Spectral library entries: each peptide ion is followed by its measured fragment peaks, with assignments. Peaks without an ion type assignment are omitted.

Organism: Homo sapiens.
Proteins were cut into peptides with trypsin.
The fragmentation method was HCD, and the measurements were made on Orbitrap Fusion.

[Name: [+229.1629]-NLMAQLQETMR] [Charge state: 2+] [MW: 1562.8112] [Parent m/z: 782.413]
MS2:
158.0912|0.09 <y1-NH3>, 175.1186|0.49 <y1>, 200.1022|0.05 <internal-AQ>, 230.1696|1.00 <intact tag>, 242.1488|0.07 <internal-QL>, 289.1324|0.10 <y2-NH3>, 306.1583|0.06 <y2>, 316.2168|0.14 <a1>, 344.2120|0.55 <b1>, 390.1777|0.05 <y3-NH3>,
407.2059|0.16 <y3>, 429.3000|0.18 <a2>, 457.2911|0.31 <b2>, 588.3362|0.34 <b3>, 659.3710|0.24 <b4>, 664.3083|0.05 <y5>, 759.4340|0.08 <a5>, 773.8978|0.11 <parent-NH3++>, 777.3887|0.08 <y6>, 787.4316|0.50 <b5>,
900.5228|0.19 <b6>, 905.4427|0.08 <y7>, 976.4846|0.24 <y8>, 1028.5662|0.06 <b7>, 1107.5272|0.24 <y9>, 1157.6239|0.08 <b8>, 1220.6031|0.17 <y10>
Estimated confidence: 99%